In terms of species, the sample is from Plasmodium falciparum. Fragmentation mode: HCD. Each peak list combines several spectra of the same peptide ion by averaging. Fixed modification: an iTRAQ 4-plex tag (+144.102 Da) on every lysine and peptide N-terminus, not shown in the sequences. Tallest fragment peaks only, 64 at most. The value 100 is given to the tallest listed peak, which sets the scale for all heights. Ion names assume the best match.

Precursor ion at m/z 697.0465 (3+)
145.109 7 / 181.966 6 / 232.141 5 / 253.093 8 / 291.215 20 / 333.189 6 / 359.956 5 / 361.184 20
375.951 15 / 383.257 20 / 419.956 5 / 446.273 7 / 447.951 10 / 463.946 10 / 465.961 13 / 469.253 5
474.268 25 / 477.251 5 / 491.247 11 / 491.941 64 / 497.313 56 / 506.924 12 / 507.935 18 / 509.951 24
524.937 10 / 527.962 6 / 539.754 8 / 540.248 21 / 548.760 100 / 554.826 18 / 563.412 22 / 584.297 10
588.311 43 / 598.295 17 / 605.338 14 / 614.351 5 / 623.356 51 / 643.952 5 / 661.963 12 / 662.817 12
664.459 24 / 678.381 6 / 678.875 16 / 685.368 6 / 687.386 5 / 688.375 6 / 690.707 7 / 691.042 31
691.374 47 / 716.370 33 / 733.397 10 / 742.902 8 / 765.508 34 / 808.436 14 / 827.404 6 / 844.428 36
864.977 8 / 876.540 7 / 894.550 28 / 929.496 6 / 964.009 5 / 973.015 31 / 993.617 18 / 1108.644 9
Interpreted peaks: y1 (291.215), y2 (563.412), y3 (664.459), y4 (765.508), y4++ (383.257), y5 (894.550), y6 (993.617), y6++ (497.313), y7 (1108.644), y7++ (554.826), y8++ (623.356), y9++ (687.386), y11++ (808.436), y12++ (864.977), y13++ (929.496), b1 (232.141), b2 (361.184), b3 (474.268), b4 (588.311), b5 (716.370), b6 (844.428), b7++ (491.247), b8++ (548.760), b9++ (598.295), b10++ (662.817), y5-H2O (876.540), y8-H2O++ (614.351), y9-H2O++ (678.381), y9-NH3++ (678.875), y10-NH3++ (742.902), b6-NH3 (827.404), b8-H2O++ (539.754), b8-NH3++ (540.248), a2 (333.189), a3 (446.273), a5 (688.375), p-H2O+++ (691.042), p-NH3+++ (691.374), int. HD (253.093), tag ion (145.109)
Peptide: SELNQQHDVETTKK
Match confidence: almost certain
Modifications: only the fixed ones
Molecular formula: C80[13C]9H149N24[15N]3O30
Monoisotopic mass: 2088.1177 Da